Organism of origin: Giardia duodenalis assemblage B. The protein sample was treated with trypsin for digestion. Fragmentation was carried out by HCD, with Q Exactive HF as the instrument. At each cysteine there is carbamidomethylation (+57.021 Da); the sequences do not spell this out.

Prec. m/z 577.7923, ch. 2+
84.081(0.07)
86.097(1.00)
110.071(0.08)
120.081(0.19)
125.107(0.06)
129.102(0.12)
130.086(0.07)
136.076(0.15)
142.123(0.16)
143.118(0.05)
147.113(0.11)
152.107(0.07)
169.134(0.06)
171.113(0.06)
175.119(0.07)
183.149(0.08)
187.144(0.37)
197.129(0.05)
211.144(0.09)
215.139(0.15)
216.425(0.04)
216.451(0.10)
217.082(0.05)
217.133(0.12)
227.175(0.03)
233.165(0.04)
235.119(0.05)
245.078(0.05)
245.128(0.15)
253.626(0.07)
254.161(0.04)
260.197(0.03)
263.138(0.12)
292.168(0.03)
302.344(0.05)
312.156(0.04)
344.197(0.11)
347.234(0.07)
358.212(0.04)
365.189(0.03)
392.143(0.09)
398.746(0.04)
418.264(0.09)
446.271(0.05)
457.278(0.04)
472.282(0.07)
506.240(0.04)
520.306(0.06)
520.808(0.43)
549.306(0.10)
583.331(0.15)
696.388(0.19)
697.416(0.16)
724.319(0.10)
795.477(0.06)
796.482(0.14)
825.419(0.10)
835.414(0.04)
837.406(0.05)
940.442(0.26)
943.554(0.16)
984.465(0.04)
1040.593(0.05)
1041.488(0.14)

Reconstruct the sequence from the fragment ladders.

Precursor m/z 577.7923, charge 2+, neutral mass 1153.570 Da.

Reading the y ions from the C-terminus, with water plus a proton (19.018) as the start:
y1 147.113: +128.095 = K
y2 260.197: +113.084 = L/I
y3 347.234: +87.037 = S
y4 418.264: +71.030 = A
y5 549.306: +131.042 = M
y7 825.419: +276.113 = perhaps E + F (order unknown)
y8 940.442: +115.023 = D
y9 1041.488: +101.046 = T
Spacing between the final y ion and MH+: 113.09 = L/I

These singly charged ions give only part of the sequence: LTD<276.113>MASLK. Leu and Ile weigh the same, so both are written L.

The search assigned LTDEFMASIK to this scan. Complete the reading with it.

Gap 276.113 -> EF (276.111)
Calculated mass 1153.569 Da; observed 1153.570 Da.

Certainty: very strong
Identified fragments:
m/z 84.081: immonium K-NH3
m/z 86.097: immonium L/I
m/z 120.081: immonium F
m/z 129.102: y1-H2O
m/z 130.086: y1-NH3
m/z 147.113: y1
m/z 187.144: a2
m/z 197.129: b2-H2O
m/z 215.139: b2
m/z 217.082: TD internal
m/z 245.078: DE internal
m/z 260.197: y2
m/z 312.156: b3-H2O
m/z 347.234: y3
m/z 392.143: DEF internal
m/z 418.264: y4
m/z 549.306: y5
m/z 825.419: y7
m/z 940.442: y8
m/z 1041.488: y9